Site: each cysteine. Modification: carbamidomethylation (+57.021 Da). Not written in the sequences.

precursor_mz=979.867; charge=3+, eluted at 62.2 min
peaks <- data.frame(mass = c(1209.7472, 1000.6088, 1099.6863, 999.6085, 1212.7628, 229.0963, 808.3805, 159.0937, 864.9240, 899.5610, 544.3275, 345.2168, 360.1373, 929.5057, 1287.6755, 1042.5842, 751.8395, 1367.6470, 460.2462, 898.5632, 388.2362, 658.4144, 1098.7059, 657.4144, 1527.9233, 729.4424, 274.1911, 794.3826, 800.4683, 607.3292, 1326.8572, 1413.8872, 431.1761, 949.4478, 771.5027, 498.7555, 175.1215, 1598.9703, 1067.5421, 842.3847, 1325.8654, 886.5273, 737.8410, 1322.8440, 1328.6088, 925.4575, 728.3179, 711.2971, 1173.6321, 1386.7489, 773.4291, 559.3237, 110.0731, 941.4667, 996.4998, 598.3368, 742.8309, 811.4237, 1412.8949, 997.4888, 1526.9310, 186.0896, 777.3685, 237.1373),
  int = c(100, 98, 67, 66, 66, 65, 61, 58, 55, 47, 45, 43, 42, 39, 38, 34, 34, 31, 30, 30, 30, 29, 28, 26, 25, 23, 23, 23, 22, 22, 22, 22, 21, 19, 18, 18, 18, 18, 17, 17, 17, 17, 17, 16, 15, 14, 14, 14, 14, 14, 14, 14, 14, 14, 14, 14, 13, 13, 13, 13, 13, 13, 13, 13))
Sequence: LDGTIGEDHNPESHLLPLILQTALGQR (fairly confident, 90%)
Modified residues: none; Chemical formula: C128H209N37O42; Monoisotopic mass: 2936.5356 Da; Share of listed intensity explained: 25%; Bond coverage: 8 of 26; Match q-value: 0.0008; From protein: UDP-glucose 4-epimerase (galE, A0AAW9JYL5); Location: 176-202; Neutral mass: 2936.579 Da
Fragment annotation: 1209.7472: y11; 999.6085: y9; 808.3805: b15++; 864.9240: b16++; 544.3275: y5; 751.8395: b14++; 175.1215: y1; 886.5273: y8; 1322.8440: y12; 773.4291: y7; 110.0731: imm(H); 742.8309: b14-H2O++
Likely co-fragmented peptide: NNMANSLLVTGAILGVNVR/2 at m/z 978.55, with 229.0963: b2; 274.1911: y2; 360.1373: b3; 388.2362: y3; 431.1761: b4; 657.4144: y6; 898.5632: y9

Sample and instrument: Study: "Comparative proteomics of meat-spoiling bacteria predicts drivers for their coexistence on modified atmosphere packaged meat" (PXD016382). Proteolytic enzyme: trypsin. Spectra were recorded on Q Exactive HF-X using HCD fragmentation.